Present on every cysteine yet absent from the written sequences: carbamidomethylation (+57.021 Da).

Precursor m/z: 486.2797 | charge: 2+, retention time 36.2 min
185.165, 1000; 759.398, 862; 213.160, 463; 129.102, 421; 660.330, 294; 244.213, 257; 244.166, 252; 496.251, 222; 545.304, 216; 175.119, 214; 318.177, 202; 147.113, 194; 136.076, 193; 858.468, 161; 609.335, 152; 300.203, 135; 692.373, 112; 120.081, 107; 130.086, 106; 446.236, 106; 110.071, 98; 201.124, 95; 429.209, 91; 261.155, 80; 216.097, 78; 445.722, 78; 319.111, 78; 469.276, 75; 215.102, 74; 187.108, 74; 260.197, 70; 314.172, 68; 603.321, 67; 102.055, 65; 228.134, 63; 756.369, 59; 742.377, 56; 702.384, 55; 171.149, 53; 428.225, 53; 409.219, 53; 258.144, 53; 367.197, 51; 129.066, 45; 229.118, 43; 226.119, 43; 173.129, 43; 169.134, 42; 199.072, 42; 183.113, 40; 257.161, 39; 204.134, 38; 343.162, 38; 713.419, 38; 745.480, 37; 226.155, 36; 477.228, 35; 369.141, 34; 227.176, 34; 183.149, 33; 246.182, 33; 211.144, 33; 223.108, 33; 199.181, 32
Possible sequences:
1. IVVDVQGNK (prob. 0.99)
Chemical formula: C42H74N12O14 | Theoretical neutral mass: 970.5447 Da | Intensity explained: 57% | Bond coverage: 8 of 8 | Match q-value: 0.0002 | Measured neutral mass: 970.545 Da
Assigned peaks: 129.102: y1-H2O, 130.086: y1-NH3, 147.113: y1, 185.165: a2, 187.108: internal VD-CO, 213.160: b2, 215.102: internal VD, 228.134: internal VQ, 261.155: y2, 314.172: internal VVD, 318.177: y3, 343.162: internal DVQ, 428.225: y4-H2O, 429.209: y4-NH3, 446.236: y4, 545.304: y5, 660.330: y6, 742.377: y7-NH3, 759.398: y7, 858.468: y8

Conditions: Material from Entamoeba histolytica HM-1:IMSS was analysed. Experimental condition: strain: HM-1:IMSS; material: trophozoites; genotype: empty vector (pEhEx-HA mock); treatment: DSP crosslinking; medium: BIS medium; extract: anti-HA co-immunoprecipitation eluate. Enzyme used for proteolysis: trypsin. For these measurements the instrument was Orbitrap Fusion Lumos.